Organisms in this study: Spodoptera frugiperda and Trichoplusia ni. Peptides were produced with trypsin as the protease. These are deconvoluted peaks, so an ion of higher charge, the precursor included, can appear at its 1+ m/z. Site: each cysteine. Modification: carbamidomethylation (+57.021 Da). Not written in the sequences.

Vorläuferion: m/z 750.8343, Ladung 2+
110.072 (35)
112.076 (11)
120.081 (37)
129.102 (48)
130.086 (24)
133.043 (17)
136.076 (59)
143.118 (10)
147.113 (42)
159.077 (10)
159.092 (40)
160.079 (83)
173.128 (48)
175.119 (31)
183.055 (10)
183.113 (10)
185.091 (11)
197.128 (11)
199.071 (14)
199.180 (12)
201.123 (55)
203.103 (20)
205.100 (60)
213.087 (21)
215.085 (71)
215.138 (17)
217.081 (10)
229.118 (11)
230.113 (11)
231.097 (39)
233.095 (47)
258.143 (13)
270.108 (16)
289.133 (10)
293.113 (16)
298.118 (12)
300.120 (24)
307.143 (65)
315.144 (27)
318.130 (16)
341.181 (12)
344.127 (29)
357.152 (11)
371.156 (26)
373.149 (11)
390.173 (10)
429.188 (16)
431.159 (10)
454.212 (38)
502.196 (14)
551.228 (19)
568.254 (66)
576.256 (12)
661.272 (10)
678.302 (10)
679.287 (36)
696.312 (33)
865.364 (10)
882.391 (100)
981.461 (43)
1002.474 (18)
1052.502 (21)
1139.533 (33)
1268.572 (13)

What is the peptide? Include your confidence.
MTESAVWQNFCK [firm, 99%]

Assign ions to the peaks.
immonium F 120.081
y1-18 129.102
y1-17 130.086
immonium C(cam) 133.043
y1 147.113
internal SA 159.077
immonium W 159.092
internal ES-18 199.071
internal TE-28 203.103
a2 205.100
internal TE-18 213.087
b2-18 215.085
internal ES 217.081
internal TE 231.097
b2 233.095
internal SAV 258.143
y2-18 289.133
internal TES-18 300.120
y2 307.143
internal WQ 315.144
internal TES 318.130
b3-18 344.127
internal WQN 429.188
b4-18 431.159
y3 454.212
b5-18 502.196
y4-17 551.228
y4 568.254
internal WQNF 576.256
y5-17 679.287
y5 696.312
y6-17 865.364
y6 882.391
y7 981.461
y8 1052.502
y9 1139.533
y10 1268.572